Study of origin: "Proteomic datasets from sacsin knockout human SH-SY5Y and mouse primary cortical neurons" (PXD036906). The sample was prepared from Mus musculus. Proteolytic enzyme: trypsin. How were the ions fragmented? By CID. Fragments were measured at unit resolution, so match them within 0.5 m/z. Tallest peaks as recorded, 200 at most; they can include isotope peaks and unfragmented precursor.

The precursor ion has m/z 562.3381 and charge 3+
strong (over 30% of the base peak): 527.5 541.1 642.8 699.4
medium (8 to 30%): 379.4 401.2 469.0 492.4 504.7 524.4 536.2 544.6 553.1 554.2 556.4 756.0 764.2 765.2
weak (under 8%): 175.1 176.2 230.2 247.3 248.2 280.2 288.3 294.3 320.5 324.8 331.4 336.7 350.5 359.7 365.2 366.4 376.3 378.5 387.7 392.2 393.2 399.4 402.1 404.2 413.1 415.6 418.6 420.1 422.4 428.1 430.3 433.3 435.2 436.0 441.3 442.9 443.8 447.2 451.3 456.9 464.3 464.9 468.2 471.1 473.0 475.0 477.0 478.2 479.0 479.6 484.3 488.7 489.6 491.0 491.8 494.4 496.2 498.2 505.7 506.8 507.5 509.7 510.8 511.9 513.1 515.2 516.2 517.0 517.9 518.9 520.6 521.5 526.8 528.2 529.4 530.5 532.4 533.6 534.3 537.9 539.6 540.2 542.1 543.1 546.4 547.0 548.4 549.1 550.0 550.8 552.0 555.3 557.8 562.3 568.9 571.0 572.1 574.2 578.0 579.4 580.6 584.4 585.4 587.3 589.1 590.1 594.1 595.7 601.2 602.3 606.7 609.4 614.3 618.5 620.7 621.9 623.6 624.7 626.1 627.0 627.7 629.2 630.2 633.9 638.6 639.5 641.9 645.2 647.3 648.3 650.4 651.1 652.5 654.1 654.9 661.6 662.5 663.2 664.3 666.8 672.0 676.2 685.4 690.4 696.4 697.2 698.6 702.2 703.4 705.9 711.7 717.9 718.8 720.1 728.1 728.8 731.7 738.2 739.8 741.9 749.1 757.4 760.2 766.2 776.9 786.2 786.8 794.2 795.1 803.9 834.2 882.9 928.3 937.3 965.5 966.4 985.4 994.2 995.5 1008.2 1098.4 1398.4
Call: (tmt)-K(tmt)LGPEGEDLIR
P(correct): 99%
Modified residues: a TMT 6/10/11-plex tag on the N-terminus and a TMT 6/10/11-plex tag on K1
Calculated mass: 1683.9925 Da
Mass error: -0.0 ppm
Backbone bonds with an ion: 7 of 10
From protein: Neutral amino acid transporter A (Slc1a4, O35874)
Position in protein: 239-249
Annotation: 175.1: y1; 379.4: b3++; 401.2: y3; 402.1: y3 13C; 464.9: y8++; 492.4: b5++; 516.2: y4; 556.4: p-H2O+++; 585.4: b7++; 642.8: b8++; 699.4: b9++; 702.2: y6; 703.4: y6 13C; 756.0: b10++; 985.4: y9